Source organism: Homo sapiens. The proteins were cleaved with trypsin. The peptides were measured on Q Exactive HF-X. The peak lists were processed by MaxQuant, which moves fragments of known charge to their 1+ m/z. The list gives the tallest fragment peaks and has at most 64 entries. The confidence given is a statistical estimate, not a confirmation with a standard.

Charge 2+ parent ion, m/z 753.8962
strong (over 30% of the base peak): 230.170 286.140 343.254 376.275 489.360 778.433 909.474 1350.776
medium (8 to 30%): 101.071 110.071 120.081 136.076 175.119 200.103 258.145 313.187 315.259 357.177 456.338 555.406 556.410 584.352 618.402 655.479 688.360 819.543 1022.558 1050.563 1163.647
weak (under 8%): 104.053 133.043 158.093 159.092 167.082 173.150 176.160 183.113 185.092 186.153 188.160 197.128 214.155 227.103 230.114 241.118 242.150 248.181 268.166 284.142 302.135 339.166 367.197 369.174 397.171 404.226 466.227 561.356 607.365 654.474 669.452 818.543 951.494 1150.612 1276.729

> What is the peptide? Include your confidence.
{"DGLAQLMC(cam)ELK(tmt)": "99%"}

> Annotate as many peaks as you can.
376.28 (y1), 489.36 (y2), 618.40 (y3), 778.43 (y4), 909.47 (y5), 1022.56 (y6), 1150.61 (y7), 286.14 (b3), 357.18 (b4), 339.17 (b4-H2O), 258.15 (a3), 242.15 (GLA internal), 313.19 (LAQ internal), 101.07 (imm(Q)), 104.05 (imm(M)), 133.04 (imm(C(cam))), 230.17 (intact tag)

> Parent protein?
Bifunctional epoxide hydrolase 2 (EPHX2, P34913), residues 134 to 144.